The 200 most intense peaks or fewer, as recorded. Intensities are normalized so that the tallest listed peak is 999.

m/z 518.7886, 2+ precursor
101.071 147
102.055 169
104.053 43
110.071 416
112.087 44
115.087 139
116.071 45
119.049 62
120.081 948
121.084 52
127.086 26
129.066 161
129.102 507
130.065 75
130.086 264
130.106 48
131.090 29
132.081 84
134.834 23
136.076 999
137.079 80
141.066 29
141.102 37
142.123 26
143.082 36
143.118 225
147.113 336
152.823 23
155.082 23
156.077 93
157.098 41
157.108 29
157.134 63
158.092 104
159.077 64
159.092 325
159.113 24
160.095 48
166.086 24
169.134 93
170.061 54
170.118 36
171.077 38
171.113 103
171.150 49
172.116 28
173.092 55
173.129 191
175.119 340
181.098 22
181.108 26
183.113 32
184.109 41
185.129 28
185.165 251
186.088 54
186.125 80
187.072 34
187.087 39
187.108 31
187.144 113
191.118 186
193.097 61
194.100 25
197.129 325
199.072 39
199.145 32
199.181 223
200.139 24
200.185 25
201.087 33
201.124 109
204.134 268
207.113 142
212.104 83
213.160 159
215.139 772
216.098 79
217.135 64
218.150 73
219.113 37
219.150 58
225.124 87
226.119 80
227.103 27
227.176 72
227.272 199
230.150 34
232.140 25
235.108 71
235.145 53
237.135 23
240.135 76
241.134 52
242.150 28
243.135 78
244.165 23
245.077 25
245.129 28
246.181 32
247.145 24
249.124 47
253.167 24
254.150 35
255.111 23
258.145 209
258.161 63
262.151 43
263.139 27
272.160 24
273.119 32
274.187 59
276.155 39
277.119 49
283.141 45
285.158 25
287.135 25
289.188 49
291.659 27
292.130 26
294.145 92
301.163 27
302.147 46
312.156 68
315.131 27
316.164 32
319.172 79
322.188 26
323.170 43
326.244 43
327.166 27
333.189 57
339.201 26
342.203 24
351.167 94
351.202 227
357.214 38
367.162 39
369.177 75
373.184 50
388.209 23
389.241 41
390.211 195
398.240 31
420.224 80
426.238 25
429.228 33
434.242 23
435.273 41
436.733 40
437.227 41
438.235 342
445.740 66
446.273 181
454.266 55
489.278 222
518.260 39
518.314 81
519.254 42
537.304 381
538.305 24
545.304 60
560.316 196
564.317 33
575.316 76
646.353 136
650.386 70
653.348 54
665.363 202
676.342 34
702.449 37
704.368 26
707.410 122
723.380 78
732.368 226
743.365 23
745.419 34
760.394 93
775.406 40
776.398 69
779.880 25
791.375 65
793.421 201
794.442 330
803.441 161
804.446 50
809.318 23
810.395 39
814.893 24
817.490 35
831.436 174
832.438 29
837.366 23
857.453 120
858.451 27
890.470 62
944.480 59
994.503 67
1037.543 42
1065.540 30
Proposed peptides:
- EISGIVSFGK, 0.99
Molecular formula: C47H77N11O15
Matched intensity: 31%
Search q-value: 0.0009
Fragment ions: 102.055 a1, 120.081 imm F, 121.084 imm F 13C, 129.102 y1-H2O, 130.086 y1-NH3, 130.106 y1-H2O 13C, 131.090 y1-NH3 13C, 147.113 y1, 186.125 y2-H2O, 187.108 y2-NH3, 204.134 y2, 215.139 a2, 225.124 b2-H2O, 240.135 internal ISG-H2O, 243.135 b2, 258.145 internal ISG, 292.130 internal SFG, 312.156 b3-H2O, 351.202 y3, 357.214 internal SGIV, 369.177 b4-H2O, 420.224 y4-H2O, 438.235 y4, 454.266 y9^2+, 537.304 y5, 538.305 y5 13C, 650.386 y6, 707.410 y7, 794.442 y8, 890.470 b9

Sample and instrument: The peptides come from proteins digested with trypsin. For these spectra the fragmentation method was HCD.